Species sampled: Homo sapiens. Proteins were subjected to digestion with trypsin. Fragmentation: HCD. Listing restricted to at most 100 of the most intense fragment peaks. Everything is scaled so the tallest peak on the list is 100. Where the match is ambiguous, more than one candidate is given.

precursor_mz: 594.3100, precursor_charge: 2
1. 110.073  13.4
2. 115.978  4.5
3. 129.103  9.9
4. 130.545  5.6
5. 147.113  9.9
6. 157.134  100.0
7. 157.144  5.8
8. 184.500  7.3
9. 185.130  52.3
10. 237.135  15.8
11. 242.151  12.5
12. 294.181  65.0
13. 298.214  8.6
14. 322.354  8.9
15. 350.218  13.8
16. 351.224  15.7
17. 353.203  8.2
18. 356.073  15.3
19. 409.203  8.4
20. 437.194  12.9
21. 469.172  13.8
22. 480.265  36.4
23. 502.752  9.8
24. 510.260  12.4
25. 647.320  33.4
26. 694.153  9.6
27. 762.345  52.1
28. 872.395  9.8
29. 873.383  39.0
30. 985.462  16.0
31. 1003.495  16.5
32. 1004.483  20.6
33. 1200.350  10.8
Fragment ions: 110.07 [imm. H], 129.10 [y(1)-H2O], 147.11 [y(1)], 157.13 [a(2)], 185.13 [b(2)], 242.15 [internal LQ], 294.18 [y(2)], 298.21 [b(3)], 409.20 [y(3)], 437.19 [y(7)-NH3(2+)], 469.17 [internal N[Deamidated]HTD], 510.26 [y(4)], 647.32 [y(5)], 762.35 [y(6)], 872.40 [y(7)-H2O], 873.38 [y(7)-NH3], 985.46 [y(8)-H2O], 1003.50 [y(8)]
Rank 1: AILQN[Deamidated]HTDFK - 0.99
Molecular formula: C53H82N14O17
Calculated monoisotopic mass: 1186.5982 Da
Precursor error: +6.1 ppm
Source protein: Histone-arginine methyltransferase CARM1 (CARM1, Q86X55)
Species: Homo sapiens